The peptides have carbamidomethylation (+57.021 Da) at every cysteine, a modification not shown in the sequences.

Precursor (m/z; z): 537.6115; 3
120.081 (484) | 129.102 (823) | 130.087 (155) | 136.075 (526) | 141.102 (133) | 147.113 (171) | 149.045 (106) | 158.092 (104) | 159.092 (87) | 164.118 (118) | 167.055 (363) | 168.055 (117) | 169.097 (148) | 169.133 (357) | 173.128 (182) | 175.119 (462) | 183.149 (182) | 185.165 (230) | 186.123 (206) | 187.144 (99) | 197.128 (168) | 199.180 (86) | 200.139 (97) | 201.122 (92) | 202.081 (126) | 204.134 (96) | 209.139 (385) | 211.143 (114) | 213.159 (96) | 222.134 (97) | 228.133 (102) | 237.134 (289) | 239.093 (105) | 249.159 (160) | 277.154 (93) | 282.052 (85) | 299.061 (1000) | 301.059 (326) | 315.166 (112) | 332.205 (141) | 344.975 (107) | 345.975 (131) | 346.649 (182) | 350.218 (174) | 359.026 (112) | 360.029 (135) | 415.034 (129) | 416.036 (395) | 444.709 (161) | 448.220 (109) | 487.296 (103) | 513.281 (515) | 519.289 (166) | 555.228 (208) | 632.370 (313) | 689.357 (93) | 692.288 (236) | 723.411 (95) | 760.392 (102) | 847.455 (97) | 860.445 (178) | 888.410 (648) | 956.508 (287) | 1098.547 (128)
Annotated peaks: 175.12 -> y1 +R, 555.23 -> y4 +CYG, 692.29 -> y5 +H, 346.65 -> y5(2+), 888.41 -> y7 +PV, 444.71 -> y7(2+), 1098.55 -> y9 +PI, 237.13 -> b2 +HV, 350.22 -> b3 +I, 513.28 -> b4 +Y, 723.41 -> b6 +PI, 158.09 -> y1-NH3, 332.21 -> b3-H2O, 209.14 -> a2, 136.08 -> imm. Y
Sequence: HVIYPIPVHCYGR
Estimated confidence: very high, 99%
Modifications: only the fixed ones | Molecular formula: C75H111N21O17S | Error: -3.8 ppm | Explained intensity: 31% | Cleavages seen: 7 of 12 | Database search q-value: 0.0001

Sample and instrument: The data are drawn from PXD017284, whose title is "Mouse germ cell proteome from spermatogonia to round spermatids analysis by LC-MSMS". The sample analysed here came from Mus musculus. Sample details: material: male germ cells; fraction: fraction 5. Peptides were generated by digestion with trypsin. The measurements used Q Exactive HF as the mass spectrometer and HCD for fragmentation.